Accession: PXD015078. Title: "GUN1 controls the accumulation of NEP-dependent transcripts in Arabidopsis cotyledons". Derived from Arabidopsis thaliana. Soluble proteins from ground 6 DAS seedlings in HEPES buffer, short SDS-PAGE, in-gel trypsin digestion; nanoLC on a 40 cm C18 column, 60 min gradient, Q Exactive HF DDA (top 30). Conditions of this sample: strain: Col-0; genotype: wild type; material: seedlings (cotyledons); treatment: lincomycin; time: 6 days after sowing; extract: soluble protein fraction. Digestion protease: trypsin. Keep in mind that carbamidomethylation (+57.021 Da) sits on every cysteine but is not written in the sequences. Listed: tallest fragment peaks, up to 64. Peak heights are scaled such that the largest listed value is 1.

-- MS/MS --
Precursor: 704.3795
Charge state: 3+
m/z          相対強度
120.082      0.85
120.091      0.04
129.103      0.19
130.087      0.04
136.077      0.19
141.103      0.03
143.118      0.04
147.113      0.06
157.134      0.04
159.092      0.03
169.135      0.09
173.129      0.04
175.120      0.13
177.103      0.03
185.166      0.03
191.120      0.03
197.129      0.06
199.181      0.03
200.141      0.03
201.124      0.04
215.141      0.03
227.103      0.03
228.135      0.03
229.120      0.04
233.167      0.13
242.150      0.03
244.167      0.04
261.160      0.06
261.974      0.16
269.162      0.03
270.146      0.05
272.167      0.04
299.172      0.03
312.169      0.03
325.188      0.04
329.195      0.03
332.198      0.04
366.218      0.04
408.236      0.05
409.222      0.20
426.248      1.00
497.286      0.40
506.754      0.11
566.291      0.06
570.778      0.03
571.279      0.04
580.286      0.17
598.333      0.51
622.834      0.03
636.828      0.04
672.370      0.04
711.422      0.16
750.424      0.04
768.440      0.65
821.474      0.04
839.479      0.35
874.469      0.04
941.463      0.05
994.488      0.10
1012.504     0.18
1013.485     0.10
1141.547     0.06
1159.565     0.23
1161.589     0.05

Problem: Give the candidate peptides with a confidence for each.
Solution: EN[Deamidated]GTDKPVVAFIAGLTAPPGR
Estimated probability: 0.90
Close rivals: none found

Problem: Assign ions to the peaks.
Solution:
120.08	F immonium
169.14	PV-CO internal
175.12	y1
197.13	PV internal
215.14	LT internal
233.17	FI-CO internal
242.15	IAG internal
261.16	FI internal
270.15	TAP internal
312.17	y3-NH3
329.20	y3
332.20	AFI internal
408.24	y4-H2O
409.22	y4-NH3
426.25	y4
497.29	y5
506.75	b10++
571.28	b11-H2O++
580.29	b11++
598.33	y6
636.83	b12++
711.42	y7
750.42	y8-H2O
768.44	y8
821.47	y9-H2O
839.48	y9
941.46	b9
994.49	b10-H2O
1012.50	b10
1159.57	b11

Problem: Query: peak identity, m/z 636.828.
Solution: That's b12++ at m/z 636.828, in other words the first 12 residues (ENGTDKPVVAFI), charge 2+.

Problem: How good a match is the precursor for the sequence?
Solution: Theory gives m/z 704.3759; the error is then +5.1 ppm.

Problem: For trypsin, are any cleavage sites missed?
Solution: Missed sites: 0.

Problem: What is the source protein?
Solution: Succinate--CoA ligase [ADP-forming] subunit alpha-2, mitochondrial (At5g23250, Q8LAD2), residues 269 to 289 (not unique: other genes encoding it, 2).